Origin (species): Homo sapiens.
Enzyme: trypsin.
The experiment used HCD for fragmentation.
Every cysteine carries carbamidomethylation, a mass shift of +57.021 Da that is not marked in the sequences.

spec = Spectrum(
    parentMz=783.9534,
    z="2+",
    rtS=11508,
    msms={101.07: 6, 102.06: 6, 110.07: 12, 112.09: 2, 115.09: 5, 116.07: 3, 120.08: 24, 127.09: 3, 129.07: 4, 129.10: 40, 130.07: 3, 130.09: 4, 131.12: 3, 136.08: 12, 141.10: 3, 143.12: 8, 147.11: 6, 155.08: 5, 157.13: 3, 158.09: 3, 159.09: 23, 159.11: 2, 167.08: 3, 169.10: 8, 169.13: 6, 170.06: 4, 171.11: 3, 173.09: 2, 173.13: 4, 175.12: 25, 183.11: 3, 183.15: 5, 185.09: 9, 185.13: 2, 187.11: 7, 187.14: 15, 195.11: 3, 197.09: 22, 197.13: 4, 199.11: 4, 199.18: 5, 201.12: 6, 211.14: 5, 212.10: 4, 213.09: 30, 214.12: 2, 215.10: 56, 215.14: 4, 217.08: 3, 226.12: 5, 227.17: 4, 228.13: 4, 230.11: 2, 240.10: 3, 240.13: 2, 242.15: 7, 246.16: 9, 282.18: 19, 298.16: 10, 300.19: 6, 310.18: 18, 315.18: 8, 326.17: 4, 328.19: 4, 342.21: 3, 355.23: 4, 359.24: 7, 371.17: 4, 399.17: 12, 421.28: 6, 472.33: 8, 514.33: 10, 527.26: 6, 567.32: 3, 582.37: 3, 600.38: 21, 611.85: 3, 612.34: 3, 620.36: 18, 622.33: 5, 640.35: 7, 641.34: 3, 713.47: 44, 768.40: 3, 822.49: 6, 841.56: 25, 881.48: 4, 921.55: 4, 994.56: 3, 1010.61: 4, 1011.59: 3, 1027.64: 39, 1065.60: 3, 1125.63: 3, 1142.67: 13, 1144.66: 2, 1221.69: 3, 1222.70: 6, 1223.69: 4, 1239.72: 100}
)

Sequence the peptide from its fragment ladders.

In neutral form, the 2+ precursor at m/z 783.9534 has a mass of 1565.892 Da.

From the C-terminus, the y series, with water plus one proton (19.018) as its origin:
y1 175.12: +156.10 = R
y2 246.16: +71.04 = A
y3 359.24: +113.08 = L/I
y4 472.33: +113.09 = L/I
y5 600.38: +128.05 = Q
y6 713.47: +113.09 = L/I
y7 841.56: +128.09 = K
y8 1027.64: +186.08 = W
y9 1142.67: +115.03 = D
y10 1239.72: +97.05 = P
Beyond the last y ion, up to the whole peptide (MH+): 327.18 = an unassigned stretch

Starting from a proton (1.007), the b series reads from the N-terminus:
b2 215.10: +214.09 = possibly D + V
b3 328.19: +113.09 = L/I

Combined: [214.09]LPDWKLQLLAR. These steps give only the mass of each gap. Each L may be isoleucine.

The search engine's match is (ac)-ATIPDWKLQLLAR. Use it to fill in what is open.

214.09 Da is (ac)-AT, whose residues add up to 214.095.
Total: 1565.893 Da calculated, 1565.892 Da from the precursor.

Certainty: high
Peak annotations:
mz,ion
175.12,y1
246.16,y2
359.24,y3
472.33,y4
600.38,y5
713.47,y6
841.56,y7
421.28,y7^2+
1027.64,y8
514.33,y8^2+
1142.67,y9
1239.72,y10
620.36,y10^2+
215.10,b2
328.19,b3
158.09,y1-NH3
342.21,y3-NH3
1010.61,y8-NH3
1222.70,y10-NH3
611.85,y10-NH3^2+
197.09,b2-H2O
310.18,b3-H2O
187.11,a2
300.19,a3
157.13,internal LA-CO
183.15,internal IP-CO
185.09,internal PD-CO
185.13,internal LA
187.14,internal TI-CO
197.13,internal TI-H2O
199.18,internal LL-CO
211.14,internal IP
213.09,internal PD
215.14,internal TI
227.17,internal LL
242.15,internal LQ
315.18,internal WK
326.17,internal IPD
355.23,internal LQL
399.17,internal PDW
527.26,internal PDWK
640.35,internal PDWKL
101.07,Imm-Q
112.09,Imm-R-NH3
159.09,Imm-W